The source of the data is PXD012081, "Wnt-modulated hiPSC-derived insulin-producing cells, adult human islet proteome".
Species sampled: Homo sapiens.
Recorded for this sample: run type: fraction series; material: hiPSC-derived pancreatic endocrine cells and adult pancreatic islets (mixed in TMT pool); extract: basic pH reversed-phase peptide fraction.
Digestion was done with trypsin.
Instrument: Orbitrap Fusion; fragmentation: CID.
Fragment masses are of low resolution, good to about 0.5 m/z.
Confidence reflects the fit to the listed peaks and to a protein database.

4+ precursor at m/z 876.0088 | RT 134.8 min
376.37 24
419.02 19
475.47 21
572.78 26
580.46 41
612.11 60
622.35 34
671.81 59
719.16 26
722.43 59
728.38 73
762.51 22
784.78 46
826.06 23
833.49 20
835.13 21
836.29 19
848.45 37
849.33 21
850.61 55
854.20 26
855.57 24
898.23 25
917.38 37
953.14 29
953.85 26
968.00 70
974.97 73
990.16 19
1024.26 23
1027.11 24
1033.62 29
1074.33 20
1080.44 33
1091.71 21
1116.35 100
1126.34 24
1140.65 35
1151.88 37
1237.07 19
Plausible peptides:
  [TMT6plex]-GLQK[TMT6plex]EEVVLLTHGDSVDK[TMT6plex]VADGFK[TMT6plex] (prob. 99%)
Monoisotopic mass: 3500.0062 Da | Share of listed intensity explained: 52% | Cleavages seen: 10 of 23 | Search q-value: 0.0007 | Order not fixed by the main ion series: G1-E6, G13-D14, S15-V16, D17-D21, G22-F23
Interpreted peaks:
* 376.37 = y1
* 580.46 = y3
* 762.51 = y10²⁺
* 848.45 = y12²⁺
* 917.38 = y13²⁺
* 968.00 = y14²⁺
* 1080.44 = y16²⁺
* 572.78 = b6²⁺
* 671.81 = b8²⁺
* 728.38 = b9²⁺
* 784.78 = b10²⁺
* 835.13 = b11²⁺
* 722.43 = b16³⁺
* 974.97 = b21³⁺
* 612.11 = y7²⁺ or y13³⁺
* 719.16 = y9²⁺ or b9-H2O²⁺
* 1024.26 = y15²⁺ or b15-H2O²⁺